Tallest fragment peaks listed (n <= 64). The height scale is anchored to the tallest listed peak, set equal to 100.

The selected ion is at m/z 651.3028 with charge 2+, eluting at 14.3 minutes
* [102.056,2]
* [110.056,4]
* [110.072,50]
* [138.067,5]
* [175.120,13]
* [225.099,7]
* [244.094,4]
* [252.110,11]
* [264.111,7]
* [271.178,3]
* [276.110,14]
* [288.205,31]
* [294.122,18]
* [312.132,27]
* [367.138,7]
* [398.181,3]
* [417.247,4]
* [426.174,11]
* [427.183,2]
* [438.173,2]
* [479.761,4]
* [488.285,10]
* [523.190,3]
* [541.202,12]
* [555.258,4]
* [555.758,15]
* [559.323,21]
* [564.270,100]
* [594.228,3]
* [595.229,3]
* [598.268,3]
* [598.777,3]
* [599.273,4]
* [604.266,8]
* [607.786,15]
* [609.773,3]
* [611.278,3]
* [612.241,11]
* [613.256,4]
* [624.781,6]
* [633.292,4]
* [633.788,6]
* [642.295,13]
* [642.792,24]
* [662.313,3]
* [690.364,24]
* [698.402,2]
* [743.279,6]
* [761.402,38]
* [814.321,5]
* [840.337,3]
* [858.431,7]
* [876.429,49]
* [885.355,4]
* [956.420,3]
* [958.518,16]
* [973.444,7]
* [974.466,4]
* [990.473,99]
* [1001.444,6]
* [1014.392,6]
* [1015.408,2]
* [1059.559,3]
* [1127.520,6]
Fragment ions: 564.270 is y10^2, 990.473 is y9, 110.072 is imm. H, 876.429 is y8, 761.402 is y7, 288.205 is y2, 312.132 is b3, 690.364 is y6, 642.792 is prec-NH3^2, 559.323 is y5, 294.122 is b3-H2O, 607.786 is y11^2, 555.758 is y10-NH3^2, 642.295 is prec-H2O^2, 175.120 is y1, 541.202 is b5, 612.241 is b6, 252.110 is internal HN, 426.174 is b4, 488.285 is y4, 973.444 is y9-NH3, 225.099 is internal SH, 367.138 is internal HND, 743.279 is b7, 1014.392 is b10, 814.321 is b8, 555.258 is y10-H2O^2, 417.247 is y3, 599.273 is y11-NH3^2, 885.355 is b9, 398.181 is a4, 598.777 is y11-H2O^2, 271.178 is y2-NH3, 594.228 is b6-H2O, 523.190 is b5-H2O, 102.056 is imm. E, 438.173 is internal HNDA
What it could be:
1. SSHNDAMAAELR (firm)
Modified residues: none
Chemical formula: C51H84N18O20S
Calculated mass: 1300.5830 Da
Precursor mass error: +6.2 ppm
Intensity explained: 83%
Cleavages seen: 11 of 11
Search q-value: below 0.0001
Source protein: DUF883 domain-containing protein (C3Y92_00885, A0A4P6HJA3)
Observed mass: 1300.591 Da

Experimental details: Sample conditions: material: cells; genotype: wild type; treatment: electron donor: methanol; dose: 20 mM; medium: sulfate basal medium with cobalt and vitamin B12; time: mid-exponential phase. The peptides come from proteins digested with trypsin. The instrument was Orbitrap Exploris 480, and the fragmentation method was HCD.